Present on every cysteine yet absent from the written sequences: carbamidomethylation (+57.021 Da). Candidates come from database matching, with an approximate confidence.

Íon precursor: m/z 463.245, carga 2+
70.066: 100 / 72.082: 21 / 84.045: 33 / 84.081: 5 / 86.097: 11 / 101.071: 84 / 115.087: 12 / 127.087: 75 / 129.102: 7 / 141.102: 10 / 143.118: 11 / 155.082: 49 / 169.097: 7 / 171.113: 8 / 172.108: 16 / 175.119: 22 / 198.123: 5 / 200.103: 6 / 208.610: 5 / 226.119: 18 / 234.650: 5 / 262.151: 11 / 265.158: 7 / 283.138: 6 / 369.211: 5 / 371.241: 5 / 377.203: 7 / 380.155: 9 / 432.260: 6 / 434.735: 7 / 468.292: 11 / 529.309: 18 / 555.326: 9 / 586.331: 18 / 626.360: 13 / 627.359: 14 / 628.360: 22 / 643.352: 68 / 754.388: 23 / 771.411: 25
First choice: GPQGGPGLSR
Confidence: 99%
PTMs: none
Theoretical neutral mass: 924.4777 Da
Share of listed intensity explained: 78%
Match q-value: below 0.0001
Organism: Felis catus
Stretches of unproven order: G7-L8
Matched peaks:
70.066 → P immonium
84.045 → Q-NH3 immonium
86.097 → L/I immonium
101.071 → Q immonium
127.087 → a2
143.118 → internal GL-CO
155.082 → b2
171.113 → internal GL
175.119 → y1
198.123 → internal PQ-CO
226.119 → internal PQ
262.151 → y2
265.158 → y5²⁺
283.138 → b3
377.203 → y8-H2O²⁺
380.155 → b5-NH3
432.260 → y4
434.735 → y9²⁺
529.309 → y5
586.331 → y6
643.352 → y7
754.388 → y8-NH3
771.411 → y8

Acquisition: organism=Felis catus. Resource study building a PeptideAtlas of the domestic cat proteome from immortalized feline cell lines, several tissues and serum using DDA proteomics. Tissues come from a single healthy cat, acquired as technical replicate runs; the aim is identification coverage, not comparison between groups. Conditions of this sample: material: brain tissue; health: healthy. Enzyme: trypsin. Spectra from Q Exactive HF, fragmentation method HCD.